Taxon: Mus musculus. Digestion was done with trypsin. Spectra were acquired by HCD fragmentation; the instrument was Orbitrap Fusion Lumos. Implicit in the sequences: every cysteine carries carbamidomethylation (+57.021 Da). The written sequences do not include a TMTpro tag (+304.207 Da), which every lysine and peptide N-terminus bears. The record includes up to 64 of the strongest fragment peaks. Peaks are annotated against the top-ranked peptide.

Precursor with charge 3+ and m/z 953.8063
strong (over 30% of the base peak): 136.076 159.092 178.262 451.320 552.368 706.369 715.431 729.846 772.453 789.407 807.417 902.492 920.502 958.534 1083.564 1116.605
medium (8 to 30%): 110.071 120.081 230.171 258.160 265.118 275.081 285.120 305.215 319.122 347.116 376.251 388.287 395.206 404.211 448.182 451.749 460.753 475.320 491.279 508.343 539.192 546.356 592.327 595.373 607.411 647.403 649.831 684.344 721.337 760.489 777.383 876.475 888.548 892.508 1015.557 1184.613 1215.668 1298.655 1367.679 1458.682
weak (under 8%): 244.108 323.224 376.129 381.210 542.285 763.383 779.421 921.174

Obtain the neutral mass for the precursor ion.
2858.397 Da, the result of (m/z minus 1.00728) times 3.

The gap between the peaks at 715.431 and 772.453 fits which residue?
Gap of 57.022 observed, consistent with residue mass 57.021 for glycine (G).

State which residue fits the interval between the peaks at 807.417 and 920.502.
Here the gap is 113.085, a match for leucine or isoleucine (L/I) with its residue mass of 113.084.

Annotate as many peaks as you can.
136.08,immonium Y
159.09,immonium W
244.11,internal GW
265.12,internal YT
275.08,internal NC
305.22,tag ion
319.12,internal CW-CO
347.12,internal CW
376.13,internal TNC
376.25,b(1)
451.32,y(1)
491.28,b(2)
539.19,internal YTNC
552.37,y(2)
592.33,b(3)
706.37,b(4)
715.43,y(3)
772.45,y(4)
779.42,a(5)
789.41,b(5)-H2O
807.42,b(5)
892.51,a(6)
902.49,b(6)-H2O
920.50,b(6)
958.53,y(5)
1015.56,y(6)
1083.56,b(7)
1116.61,y(7)
1184.61,b(8)
1215.67,y(8)
1298.66,b(9)
1458.68,b(10)

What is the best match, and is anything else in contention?
ADTNTIYTNCWVTGWGYTK
Probability correct: 90%

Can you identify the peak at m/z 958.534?
What appears at m/z 958.534 is y(5), namely the last 5 residues (WGYTK), charge 1+.

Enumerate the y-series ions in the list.
y1, y2, y3, y4, y5, y6, y7 and y8.

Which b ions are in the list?
b1, b2, b3, b4, b5, b6, b7, b8, b9 and b10.